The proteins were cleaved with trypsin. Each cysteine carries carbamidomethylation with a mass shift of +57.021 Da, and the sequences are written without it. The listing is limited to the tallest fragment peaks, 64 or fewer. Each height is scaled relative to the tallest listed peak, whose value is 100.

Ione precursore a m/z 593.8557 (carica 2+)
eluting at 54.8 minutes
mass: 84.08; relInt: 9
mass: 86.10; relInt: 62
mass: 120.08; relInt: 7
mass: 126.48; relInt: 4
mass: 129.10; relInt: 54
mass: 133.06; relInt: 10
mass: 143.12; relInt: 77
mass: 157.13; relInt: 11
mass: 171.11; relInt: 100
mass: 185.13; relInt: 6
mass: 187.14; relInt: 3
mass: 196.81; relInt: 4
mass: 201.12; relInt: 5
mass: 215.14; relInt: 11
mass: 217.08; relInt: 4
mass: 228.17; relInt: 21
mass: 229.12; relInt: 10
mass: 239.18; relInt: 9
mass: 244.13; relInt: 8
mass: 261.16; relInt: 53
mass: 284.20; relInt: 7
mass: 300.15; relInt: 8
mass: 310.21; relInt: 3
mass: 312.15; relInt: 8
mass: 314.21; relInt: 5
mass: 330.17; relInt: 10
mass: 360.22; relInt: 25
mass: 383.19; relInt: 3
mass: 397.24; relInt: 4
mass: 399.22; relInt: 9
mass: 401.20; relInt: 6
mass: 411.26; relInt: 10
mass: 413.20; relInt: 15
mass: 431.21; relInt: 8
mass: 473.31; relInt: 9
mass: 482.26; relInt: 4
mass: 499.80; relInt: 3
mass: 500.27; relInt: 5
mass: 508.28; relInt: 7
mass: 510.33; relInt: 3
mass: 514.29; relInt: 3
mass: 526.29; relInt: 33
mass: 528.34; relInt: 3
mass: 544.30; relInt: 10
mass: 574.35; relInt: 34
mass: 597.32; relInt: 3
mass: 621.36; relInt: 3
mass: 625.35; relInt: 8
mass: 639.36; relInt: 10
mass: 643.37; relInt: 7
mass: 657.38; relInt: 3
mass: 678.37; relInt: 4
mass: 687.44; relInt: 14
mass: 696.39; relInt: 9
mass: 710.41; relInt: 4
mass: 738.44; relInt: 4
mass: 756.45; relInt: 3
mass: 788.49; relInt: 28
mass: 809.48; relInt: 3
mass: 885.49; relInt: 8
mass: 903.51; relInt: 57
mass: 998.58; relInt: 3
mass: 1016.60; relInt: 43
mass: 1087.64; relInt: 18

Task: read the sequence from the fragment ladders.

Precursor at m/z 593.8557 and 2+, hence neutral mass 1185.697 Da.

y ions read from the C-terminal end; the starting point is water plus a proton (19.018):
y1 133.06: +114.04 = N
y2 261.16: +128.10 = K
y3 360.22: +99.06 = V
y4 473.31: +113.09 = L/I
y5 574.35: +101.04 = T
y6 687.44: +113.09 = L/I
y7 788.49: +101.05 = T
y8 903.51: +115.02 = D
y9 1016.60: +113.09 = L/I
y10 1087.64: +71.04 = A
From the final y ion to the full peptide (MH+): 99.06 = V

The b-ion series, read from the N-terminus, with a start of 1.007 (one proton):
b2 171.11: +170.10 = a gap that may be A + V, or G + L/I (this step gives no order)
b3 284.20: +113.09 = L/I
b4 399.22: +115.02 = D
b5 500.27: +101.05 = T

The spectrum matches VALDTLTIVKN, whose calculated mass is 1185.697 Da. These steps cannot tell L from I.

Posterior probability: 99%
Fragment matches:
133.06  y1
261.16  y2
360.22  y3
473.31  y4
574.35  y5
687.44  y6
788.49  y7
903.51  y8
1016.60  y9
1087.64  y10
171.11  b2
284.20  b3
399.22  b4
500.27  b5
244.13  y2-NH3
885.49  y8-H2O
998.58  y9-H2O
499.80  y9-H2O²⁺
482.26  b5-H2O
696.39  b7-H2O
809.48  b8-H2O
143.12  a2
157.13  AL-CO internal
185.13  AL internal
187.14  TL-CO internal
201.12  LD-CO internal
215.14  TL internal
217.08  DT internal
228.17  VK internal
229.12  LD internal
300.15  ALD internal
312.15  LDT-H2O internal
314.21  TIV internal
330.17  LDT internal
401.20  ALDT internal
431.21  DTLT internal
84.08  immonium K-NH3
86.10  immonium L/I